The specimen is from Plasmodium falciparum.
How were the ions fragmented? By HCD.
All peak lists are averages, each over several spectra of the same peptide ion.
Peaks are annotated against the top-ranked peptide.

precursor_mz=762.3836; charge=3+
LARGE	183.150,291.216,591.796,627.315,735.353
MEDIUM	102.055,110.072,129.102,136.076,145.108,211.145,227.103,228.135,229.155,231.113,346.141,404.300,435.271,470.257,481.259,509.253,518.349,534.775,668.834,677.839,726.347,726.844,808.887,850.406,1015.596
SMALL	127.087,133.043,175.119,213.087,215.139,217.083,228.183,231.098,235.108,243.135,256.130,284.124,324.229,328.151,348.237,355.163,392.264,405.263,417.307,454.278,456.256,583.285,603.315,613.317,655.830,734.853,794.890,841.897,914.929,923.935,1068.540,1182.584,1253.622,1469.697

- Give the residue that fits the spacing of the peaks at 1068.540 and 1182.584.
  gap=114.044; residue=asparagine (N); residue mass=114.043

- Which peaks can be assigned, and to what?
  y2 +LP 229.155
b1 +(itraq4)-K(itraq4) 417.307
b6++ 470.257
b7 +E 1068.540
b7++ 534.775
b8 +N 1182.584
b8++ 591.796
b9 +A 1253.622
b9++ 627.315
b10++ +T 677.839
b11 +D 1469.697
b11++ 735.353
b12++ +F 808.887
b14++ +TE 923.935
y2-H2O 211.145
y3-H2O 324.229
b8-NH3++ 583.285
b10-H2O++ 668.834
b11-H2O++ 726.347
b11-NH3++ 726.844
b13-H2O++ 850.406
b14-H2O++ 914.929
TE-H2O internal 213.087
TD internal 217.083
EP internal 227.103
TE internal 231.098
TEP internal 328.151
imm. E 102.055
imm. C(cam) 133.043
cleaved tag 145.108

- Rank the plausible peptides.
  (itraq4)-K(itraq4)FGGTC(cam)ENATDFTEPILP
ID confidence: 99%

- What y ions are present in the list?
  y2.

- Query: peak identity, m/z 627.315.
  The peak at m/z 627.315 is the ion b9++, which here means the first 9 residues (KFGGTCENA), charge 2+.

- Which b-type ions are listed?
  b1, b6, b7, b8, b9, b10, b11, b12 and b14.